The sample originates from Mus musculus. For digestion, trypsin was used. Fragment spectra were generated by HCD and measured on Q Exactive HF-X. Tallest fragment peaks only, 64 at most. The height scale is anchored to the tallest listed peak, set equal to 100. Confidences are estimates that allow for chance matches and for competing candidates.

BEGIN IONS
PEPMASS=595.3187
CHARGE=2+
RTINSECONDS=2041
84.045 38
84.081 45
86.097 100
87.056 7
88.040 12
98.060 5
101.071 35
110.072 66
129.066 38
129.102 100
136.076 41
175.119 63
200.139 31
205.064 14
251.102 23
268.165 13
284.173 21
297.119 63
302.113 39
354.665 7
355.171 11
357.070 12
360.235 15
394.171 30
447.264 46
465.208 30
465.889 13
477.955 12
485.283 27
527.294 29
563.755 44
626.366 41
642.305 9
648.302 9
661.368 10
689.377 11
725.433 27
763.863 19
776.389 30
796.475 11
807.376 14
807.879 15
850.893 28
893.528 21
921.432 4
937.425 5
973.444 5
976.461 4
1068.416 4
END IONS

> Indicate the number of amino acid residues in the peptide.
A total of 12 residues.

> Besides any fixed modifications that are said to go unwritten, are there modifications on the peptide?
Yep: cyclisation to pyroglutamate on the N-terminus.

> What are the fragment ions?
ion	m/z
y1-H2O	129.102
Imm-H	110.072
b3	297.119
y9 2+	447.264
Imm-K-NH3	84.081
y6	626.366
a1	84.045
Imm-Q	101.071
b5	465.208
b4	394.171
y5	527.294
y7	725.433
y2	284.173
y9	893.528
internal-PAV	268.165
y8	796.475

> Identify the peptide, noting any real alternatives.
1. [Gln->pyro-Glu]-QGQPAVVSGVHK | very strong

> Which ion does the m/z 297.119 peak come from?
Ion: b3. m/z: 297.119. Corresponds to the first 3 residues (QGQ), charge 1+.

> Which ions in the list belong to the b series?
b3, b4 and b5.